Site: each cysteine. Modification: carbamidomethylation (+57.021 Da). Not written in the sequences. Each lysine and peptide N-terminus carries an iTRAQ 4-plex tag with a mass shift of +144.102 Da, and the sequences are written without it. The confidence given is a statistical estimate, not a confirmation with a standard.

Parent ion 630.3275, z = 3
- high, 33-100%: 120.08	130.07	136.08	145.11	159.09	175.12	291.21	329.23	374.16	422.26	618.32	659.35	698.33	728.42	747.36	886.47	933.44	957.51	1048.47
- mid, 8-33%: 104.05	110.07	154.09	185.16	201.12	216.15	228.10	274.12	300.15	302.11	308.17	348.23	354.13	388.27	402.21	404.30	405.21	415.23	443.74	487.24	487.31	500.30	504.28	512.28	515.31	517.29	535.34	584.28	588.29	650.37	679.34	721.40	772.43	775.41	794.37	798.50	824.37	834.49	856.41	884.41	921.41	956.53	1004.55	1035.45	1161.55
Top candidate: AIWNVIN(deam)WENVTER
Estimated confidence: confident
Modifications: deamidation on N7; Chemical formula: C83[13C]3H129N22[15N]O25; Monoisotopic mass: 1887.9601 Da; Error: +0.3 ppm; Bond coverage: 11 of 13; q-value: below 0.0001; Protein: Superoxide dismutase [Mn], mitochondrial (Sod2, P09671); Location: 203-216; Protein's organism: Mus musculus
Peak labels:
* 175.12 = y1
* 405.21 = y3
* 504.28 = y4
* 618.32 = y5
* 747.36 = y6
* 933.44 = y7
* 1048.47 = y8
* 1161.55 = y9
* 216.15 = b1
* 329.23 = b2
* 515.31 = b3
* 728.42 = b5
* 956.53 = b7
* 487.31 = a3
* 159.09 = immonium W
* 145.11 = intact tag

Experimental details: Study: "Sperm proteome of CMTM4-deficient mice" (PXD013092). The sample under study is from Mus musculus. Experimental condition: material: sperm; itraq mix: Cmtm4 knockout and wild type. For digestion, trypsin was used. These spectra were measured on Q Exactive.